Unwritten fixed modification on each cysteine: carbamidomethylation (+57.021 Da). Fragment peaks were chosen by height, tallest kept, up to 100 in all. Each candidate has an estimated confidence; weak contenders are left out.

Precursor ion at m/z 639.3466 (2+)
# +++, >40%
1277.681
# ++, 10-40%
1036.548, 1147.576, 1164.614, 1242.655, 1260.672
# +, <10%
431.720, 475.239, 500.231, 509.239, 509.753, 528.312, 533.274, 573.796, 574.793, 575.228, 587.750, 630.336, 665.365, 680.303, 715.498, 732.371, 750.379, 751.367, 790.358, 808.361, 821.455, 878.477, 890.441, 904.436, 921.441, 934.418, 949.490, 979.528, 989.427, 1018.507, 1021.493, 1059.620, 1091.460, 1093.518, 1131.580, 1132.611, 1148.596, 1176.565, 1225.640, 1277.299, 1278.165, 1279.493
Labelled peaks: y5 = 528.312, y6 = 665.365, y8 = 821.455, y9 = 878.477, y10 = 979.528, y11 = 1036.548, y12 = 1164.614, b8 = 750.379, b10 = 921.441, b11 = 1018.507, b11 2+ = 509.753, b12 = 1131.580, y12-NH3 = 1147.576, y12-H2O 2+ = 573.796, b8-H2O = 732.371, b10-NH3 = 904.436, prec-H2O 2+ = 630.336, prec = 1277.681
Peptide: LQGTGGVHGNPLK
P(correct): 99%
Precursor mass error: -7.9 ppm; From protein: Transketolase (PDIGIT_LOCUS14142, A0A9W4XQW2); Protein positions: 257-269; Neutral mass: 1276.679 Da

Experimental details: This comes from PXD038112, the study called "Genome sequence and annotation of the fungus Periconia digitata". Organism: Periconia digitata. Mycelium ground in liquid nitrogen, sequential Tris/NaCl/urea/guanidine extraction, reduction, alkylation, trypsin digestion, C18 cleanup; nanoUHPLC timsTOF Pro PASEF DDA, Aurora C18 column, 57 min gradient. enzyme=trypsin. These spectra were measured on timsTOF Pro.